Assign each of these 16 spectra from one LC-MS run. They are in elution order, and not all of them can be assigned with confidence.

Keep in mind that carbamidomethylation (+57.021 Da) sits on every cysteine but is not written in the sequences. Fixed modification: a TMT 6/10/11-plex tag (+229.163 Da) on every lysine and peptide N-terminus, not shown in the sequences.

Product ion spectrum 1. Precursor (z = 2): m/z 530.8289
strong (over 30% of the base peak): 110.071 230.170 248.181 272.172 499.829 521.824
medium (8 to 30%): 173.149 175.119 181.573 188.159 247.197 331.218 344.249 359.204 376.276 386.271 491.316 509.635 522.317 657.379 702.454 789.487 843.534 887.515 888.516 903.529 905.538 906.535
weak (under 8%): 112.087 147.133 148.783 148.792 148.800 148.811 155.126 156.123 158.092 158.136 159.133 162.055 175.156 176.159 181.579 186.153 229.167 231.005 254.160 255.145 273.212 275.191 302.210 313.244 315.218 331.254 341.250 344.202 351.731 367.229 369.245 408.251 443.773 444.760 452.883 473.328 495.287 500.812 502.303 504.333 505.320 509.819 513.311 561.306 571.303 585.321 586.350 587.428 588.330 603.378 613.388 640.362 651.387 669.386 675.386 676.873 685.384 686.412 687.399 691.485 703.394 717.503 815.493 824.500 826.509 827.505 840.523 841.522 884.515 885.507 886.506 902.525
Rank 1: unidentified

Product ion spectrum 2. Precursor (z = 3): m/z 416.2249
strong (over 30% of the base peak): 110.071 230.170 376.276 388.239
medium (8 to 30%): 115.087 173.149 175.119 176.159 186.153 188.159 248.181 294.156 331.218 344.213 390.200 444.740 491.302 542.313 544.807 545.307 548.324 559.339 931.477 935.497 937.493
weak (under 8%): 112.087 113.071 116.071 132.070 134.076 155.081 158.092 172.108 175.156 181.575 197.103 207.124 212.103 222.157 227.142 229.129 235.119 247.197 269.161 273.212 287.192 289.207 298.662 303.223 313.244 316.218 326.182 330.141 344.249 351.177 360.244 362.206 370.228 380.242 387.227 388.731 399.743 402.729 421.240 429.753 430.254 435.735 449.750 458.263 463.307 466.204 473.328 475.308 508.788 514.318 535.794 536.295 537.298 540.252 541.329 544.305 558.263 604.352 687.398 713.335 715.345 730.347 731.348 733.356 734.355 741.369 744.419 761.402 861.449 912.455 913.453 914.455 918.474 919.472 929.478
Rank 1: unidentified

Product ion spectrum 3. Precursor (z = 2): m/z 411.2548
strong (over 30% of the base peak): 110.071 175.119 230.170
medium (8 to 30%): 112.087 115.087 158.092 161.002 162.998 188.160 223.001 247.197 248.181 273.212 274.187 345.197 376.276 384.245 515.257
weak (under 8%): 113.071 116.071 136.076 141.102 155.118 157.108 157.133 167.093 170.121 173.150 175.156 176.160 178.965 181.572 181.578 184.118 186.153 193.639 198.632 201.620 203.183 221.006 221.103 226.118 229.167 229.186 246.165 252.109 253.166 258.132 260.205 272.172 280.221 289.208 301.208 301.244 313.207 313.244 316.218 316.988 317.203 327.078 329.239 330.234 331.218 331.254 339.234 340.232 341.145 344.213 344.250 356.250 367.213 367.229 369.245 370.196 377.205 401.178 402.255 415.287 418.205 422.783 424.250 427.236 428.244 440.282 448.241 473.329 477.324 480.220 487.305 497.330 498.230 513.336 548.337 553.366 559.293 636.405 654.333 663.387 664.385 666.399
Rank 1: unidentified

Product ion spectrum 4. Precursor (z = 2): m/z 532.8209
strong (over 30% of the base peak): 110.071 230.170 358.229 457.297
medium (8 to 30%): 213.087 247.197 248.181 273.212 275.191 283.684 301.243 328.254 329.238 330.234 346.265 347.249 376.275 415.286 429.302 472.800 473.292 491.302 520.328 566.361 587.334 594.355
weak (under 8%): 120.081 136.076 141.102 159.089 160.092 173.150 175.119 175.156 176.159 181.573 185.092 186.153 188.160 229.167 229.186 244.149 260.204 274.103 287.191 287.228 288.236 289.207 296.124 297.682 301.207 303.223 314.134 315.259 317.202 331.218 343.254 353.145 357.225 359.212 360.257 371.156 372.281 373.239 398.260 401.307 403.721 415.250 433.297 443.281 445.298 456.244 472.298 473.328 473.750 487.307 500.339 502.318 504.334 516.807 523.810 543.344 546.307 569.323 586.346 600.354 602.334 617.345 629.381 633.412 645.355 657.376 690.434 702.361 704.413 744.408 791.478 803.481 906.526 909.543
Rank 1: unidentified

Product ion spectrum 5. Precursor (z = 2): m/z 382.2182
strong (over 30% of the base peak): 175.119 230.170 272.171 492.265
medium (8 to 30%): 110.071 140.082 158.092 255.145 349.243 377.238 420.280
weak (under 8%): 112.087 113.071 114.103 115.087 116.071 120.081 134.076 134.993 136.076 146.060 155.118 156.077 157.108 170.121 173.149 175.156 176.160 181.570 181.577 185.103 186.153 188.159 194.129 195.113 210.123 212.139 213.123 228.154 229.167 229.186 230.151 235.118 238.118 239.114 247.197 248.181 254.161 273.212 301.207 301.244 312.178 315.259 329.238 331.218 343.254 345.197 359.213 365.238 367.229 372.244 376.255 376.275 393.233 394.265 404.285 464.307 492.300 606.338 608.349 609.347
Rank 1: no peptide assigned

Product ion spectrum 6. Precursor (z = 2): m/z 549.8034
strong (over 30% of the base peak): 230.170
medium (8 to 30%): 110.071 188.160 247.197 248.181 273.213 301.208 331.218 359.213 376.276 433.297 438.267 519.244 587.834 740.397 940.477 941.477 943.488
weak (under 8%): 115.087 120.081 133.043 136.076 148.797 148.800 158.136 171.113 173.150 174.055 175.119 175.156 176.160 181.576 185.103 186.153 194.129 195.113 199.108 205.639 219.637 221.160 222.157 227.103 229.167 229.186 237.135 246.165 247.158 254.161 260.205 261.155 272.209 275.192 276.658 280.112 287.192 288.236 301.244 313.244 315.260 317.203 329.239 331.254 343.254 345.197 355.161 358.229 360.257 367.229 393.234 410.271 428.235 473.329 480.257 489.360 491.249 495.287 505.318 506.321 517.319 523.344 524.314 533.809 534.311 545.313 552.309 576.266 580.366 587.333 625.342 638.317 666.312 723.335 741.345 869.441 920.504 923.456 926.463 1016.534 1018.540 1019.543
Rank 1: none found

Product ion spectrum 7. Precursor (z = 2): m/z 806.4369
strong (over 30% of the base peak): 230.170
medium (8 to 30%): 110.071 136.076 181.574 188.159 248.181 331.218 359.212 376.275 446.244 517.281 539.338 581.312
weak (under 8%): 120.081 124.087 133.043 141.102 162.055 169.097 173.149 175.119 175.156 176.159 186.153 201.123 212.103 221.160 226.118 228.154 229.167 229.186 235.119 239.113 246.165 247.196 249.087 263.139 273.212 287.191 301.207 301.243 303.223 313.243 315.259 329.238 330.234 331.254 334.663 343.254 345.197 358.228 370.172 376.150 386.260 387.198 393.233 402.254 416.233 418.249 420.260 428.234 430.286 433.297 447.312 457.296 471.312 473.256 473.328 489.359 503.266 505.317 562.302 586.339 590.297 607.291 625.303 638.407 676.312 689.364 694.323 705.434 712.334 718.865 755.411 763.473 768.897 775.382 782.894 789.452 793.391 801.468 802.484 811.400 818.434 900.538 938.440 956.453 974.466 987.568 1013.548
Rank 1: unknown

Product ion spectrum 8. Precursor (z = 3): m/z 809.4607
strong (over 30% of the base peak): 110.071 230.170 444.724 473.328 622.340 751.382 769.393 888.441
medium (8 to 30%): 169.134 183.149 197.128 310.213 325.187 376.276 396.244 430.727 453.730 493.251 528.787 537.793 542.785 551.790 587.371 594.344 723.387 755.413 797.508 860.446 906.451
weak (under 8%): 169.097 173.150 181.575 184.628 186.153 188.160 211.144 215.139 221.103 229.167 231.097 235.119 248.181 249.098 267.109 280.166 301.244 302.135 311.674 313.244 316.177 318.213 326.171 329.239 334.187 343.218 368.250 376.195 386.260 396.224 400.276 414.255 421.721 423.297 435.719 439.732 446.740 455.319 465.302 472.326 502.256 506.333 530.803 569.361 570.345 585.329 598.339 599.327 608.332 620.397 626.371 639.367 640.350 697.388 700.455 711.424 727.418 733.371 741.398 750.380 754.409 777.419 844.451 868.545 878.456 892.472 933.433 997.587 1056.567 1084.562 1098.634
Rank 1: no reliable match

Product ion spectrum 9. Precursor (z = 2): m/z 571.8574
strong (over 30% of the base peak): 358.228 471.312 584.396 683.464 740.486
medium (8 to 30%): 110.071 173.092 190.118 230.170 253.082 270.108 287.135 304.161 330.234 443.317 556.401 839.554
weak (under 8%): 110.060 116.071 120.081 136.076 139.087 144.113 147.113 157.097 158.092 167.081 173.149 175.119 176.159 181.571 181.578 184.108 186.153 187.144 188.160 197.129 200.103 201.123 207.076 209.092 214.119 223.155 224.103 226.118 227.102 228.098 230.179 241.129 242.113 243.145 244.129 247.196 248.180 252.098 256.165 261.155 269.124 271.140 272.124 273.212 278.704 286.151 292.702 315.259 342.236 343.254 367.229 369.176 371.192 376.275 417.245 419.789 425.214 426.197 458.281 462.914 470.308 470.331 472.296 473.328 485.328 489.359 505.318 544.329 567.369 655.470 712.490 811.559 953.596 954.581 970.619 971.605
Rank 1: LAAVVGVER 0.80
Peak identities:
158.09	y1-NH3
175.12	y1
230.17	whole tag
256.17	internal VVG
286.15	y2-H2O
287.14	y2-NH3
304.16	y2
315.26	a1
343.25	b1
485.33	b3
556.40	a4
584.40	b4
655.47	a5
683.46	b5
712.49	a6
740.49	b6
811.56	a7
839.55	b7

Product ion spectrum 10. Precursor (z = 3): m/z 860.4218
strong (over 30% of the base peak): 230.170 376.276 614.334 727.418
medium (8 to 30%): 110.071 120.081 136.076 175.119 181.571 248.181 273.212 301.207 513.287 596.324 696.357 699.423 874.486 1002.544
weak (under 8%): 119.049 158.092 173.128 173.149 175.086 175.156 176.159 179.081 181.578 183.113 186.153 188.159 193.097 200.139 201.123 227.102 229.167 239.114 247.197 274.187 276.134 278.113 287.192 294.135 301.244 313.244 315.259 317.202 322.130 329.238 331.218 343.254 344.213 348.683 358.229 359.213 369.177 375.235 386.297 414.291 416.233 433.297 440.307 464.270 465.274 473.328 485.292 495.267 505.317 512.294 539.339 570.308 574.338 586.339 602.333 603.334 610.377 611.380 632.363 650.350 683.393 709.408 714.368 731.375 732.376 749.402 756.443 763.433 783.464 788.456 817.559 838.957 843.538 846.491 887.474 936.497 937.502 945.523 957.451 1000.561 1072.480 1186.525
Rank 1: unassigned

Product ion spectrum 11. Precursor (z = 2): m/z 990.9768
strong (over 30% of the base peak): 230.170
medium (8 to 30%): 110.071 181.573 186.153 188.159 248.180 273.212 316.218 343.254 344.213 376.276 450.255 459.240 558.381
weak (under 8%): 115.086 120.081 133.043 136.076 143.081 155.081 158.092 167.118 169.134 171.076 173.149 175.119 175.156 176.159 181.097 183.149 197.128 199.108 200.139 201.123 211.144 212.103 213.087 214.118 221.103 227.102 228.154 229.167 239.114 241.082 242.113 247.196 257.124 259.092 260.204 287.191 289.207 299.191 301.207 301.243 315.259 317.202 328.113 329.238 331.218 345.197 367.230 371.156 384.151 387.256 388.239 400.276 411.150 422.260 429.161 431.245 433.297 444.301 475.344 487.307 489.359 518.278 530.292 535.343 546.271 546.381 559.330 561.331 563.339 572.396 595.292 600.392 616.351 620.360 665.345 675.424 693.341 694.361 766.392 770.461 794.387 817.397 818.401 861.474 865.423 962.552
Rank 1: no reliable match

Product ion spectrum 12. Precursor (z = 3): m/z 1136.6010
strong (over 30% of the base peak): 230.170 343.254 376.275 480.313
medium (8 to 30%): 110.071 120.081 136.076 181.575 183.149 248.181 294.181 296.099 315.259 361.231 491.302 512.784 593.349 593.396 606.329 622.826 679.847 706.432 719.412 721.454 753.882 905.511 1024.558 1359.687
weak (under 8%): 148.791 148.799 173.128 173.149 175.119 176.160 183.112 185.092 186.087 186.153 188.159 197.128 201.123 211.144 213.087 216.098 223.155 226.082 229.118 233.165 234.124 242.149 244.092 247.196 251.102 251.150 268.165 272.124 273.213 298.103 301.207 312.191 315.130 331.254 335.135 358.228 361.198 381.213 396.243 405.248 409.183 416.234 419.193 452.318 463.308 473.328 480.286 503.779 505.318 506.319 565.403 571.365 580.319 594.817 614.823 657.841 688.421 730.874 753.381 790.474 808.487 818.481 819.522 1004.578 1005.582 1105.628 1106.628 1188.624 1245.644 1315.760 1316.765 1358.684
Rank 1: none found
Some peaks fit a peptide that may have been co-isolated: LHLQSTDYGNFLANEASPLTVSVIDDK, 3+, precursor 1135.94. Ions: y1 376.28, b2 480.31, y2 491.30, b3 593.40, y3 606.33, y4 719.41, b4 721.45, b5 808.49, y5 818.48, y6 905.51, y7 1004.58, b7 1024.56, y8 1105.63, y10 1315.76, b10 1358.68

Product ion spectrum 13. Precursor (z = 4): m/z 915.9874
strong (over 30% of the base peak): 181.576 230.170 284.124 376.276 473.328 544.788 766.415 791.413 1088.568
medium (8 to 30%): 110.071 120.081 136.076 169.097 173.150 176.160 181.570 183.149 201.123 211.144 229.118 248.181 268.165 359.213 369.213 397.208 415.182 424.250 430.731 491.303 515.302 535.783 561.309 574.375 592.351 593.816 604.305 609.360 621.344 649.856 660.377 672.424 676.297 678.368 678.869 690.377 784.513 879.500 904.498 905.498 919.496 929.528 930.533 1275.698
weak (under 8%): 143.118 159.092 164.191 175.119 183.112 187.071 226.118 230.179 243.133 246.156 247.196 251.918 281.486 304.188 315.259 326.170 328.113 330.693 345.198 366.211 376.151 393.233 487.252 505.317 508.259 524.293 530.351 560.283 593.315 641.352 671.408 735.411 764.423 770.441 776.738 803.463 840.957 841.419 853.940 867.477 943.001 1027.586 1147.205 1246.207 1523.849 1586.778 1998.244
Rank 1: not identified

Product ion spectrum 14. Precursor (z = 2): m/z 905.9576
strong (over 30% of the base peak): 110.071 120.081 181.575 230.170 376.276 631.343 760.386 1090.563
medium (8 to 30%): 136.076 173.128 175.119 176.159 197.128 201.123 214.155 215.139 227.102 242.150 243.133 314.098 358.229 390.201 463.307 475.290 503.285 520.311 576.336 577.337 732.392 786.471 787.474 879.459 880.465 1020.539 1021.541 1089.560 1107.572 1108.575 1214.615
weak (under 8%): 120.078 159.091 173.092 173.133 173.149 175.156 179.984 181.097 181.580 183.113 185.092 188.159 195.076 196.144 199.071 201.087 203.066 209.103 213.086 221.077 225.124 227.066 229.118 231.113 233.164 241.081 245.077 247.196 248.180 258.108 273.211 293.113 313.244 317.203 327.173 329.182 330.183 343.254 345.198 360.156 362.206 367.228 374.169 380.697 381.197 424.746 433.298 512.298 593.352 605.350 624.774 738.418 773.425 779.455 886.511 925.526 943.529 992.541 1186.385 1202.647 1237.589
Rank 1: CIQEFISLQLEDS 0.75
Peak identities:
120.08	immonium F
203.07	y2-H2O
221.08	y2
230.17	whole tag
329.18	internal SLQ
362.21	a1
390.20	b1
475.29	a2
503.29	b2
631.34	b3
732.39	a4
760.39	b4
992.54	a6
1020.54	b6
1089.56	b7-H2O
1090.56	b7-H2O isotope
1107.57	b7
1202.65	b8-H2O

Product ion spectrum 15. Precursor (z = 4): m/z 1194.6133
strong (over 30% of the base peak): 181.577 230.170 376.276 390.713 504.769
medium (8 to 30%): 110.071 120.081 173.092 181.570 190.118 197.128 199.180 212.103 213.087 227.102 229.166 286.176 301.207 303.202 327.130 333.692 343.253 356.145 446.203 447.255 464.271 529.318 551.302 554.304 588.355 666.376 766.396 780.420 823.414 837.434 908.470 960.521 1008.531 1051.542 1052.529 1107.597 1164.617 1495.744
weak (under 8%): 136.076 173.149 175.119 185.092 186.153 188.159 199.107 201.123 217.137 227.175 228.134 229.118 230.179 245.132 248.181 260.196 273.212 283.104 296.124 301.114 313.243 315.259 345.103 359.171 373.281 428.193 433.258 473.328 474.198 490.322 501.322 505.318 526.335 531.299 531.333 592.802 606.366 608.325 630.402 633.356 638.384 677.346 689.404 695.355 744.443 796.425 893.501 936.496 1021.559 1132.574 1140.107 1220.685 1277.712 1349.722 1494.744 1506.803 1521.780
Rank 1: no peptide assigned

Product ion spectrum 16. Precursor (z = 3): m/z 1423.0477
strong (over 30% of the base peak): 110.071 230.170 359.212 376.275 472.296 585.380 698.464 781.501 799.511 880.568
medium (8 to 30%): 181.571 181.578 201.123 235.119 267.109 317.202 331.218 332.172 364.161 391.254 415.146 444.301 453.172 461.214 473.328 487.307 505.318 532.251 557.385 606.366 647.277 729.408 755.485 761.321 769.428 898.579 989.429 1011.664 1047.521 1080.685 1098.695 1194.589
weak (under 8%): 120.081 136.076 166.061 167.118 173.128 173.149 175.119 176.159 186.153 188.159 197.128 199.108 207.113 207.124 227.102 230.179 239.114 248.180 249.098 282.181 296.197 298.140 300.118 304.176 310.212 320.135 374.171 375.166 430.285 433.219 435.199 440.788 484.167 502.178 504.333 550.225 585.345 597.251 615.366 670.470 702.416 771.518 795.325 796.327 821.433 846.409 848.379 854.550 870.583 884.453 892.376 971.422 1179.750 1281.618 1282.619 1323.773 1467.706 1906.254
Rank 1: unknown

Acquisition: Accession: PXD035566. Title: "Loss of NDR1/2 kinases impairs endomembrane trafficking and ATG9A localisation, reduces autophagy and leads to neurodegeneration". The sample was taken from Mus musculus. Recorded for this sample: strain: C57BL/6J background; material: hippocampus; time: postnatal day 20; extract: total proteome (phospho-enrichment flow-through), high-pH reversed-phase fraction; tmt mix: 5 control and 5 Ndr1/2 double knockout hippocampi; fraction: high-pH fraction 4. Enzyme used for proteolysis: trypsin. MS/MS on Orbitrap Eclipse, fragmentation by HCD.